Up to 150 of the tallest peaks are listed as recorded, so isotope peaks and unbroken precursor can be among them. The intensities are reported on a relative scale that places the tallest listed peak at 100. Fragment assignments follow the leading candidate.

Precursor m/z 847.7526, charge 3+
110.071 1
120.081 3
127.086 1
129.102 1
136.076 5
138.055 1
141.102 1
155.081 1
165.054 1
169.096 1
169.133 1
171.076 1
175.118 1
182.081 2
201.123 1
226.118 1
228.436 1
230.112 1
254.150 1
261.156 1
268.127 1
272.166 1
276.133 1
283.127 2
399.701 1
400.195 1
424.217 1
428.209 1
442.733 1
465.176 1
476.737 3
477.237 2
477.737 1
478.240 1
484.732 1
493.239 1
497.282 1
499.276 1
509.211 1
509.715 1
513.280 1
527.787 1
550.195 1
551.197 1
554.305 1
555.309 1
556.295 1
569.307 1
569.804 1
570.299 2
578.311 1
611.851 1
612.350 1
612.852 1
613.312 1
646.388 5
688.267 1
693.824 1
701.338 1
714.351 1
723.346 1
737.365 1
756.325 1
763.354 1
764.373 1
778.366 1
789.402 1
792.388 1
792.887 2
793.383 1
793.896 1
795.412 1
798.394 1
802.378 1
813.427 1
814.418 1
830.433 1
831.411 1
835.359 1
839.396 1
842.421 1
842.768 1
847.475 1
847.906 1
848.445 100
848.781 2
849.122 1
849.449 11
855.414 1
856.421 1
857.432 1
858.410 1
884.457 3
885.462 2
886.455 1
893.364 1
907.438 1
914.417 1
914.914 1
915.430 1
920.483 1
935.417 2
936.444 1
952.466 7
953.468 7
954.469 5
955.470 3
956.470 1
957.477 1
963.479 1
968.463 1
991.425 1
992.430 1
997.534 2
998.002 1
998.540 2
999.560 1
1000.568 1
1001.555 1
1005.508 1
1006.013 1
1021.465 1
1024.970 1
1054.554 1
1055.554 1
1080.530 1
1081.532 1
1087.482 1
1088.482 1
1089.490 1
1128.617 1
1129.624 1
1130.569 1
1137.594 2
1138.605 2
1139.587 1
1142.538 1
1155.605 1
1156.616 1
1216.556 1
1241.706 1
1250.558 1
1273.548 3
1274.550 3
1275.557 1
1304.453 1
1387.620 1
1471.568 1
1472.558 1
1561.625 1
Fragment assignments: y1 +Y (182.081), y2 +T (283.127), y6 (723.346), y9 +SNY (1087.482), y11 +GE (1273.548), y12²⁺ +I (693.824), b2 +FQ (276.133), b5 +VTH (613.312), b6 +T (714.351), b7 +V (813.427), b8 +A (884.457), b8²⁺ (442.733), b9 +L (997.534), b9²⁺ (499.276), b10 +G (1054.554), b10²⁺ (527.787), b11 +T (1155.605), b11²⁺ (578.311), b20²⁺ (1080.530), y19-NH3²⁺ (1024.970), b7-H2O (795.412), b11-H2O (1137.594), b11-H2O²⁺ (569.307), b11-NH3²⁺ (569.804), imm(H) (110.071), imm(F) (120.081), imm(Y) (136.076), b8 13C (885.462), b9 13C (998.540), b10 13C (1055.554), y9 13C (1088.482), y9 13C2 (1089.490), b11-H2O 13C (1138.605), b11 13C (1156.616), y11 13C (1274.550), y11 13C2 (1275.557)
Leading candidate: FQVTHTVALGTIGESNYHFGVTY
Assignment confidence: confident, 99%
Intensity explained: 19% | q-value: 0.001 | Source protein: Mitochondrial import receptor subunit TOM40 homolog (Tomm40, Q75Q40) | Position in protein: 113-135 | Precursor neutral mass: 2540.236 Da | Cleavage: one end was not made by the enzyme | Order not shown by the fragments: F1-Q2, V3-H5, G13-E14, S15-Y17, H18-G20

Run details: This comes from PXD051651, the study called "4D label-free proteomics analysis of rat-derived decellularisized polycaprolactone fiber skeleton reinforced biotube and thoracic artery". In terms of species, the sample is from Rattus norvegicus. Recorded for this sample: material: decellularized polycaprolactone fiber reinforced biotube. The digesting enzyme was trypsin. Instrument and fragmentation method: Orbitrap Fusion, HCD.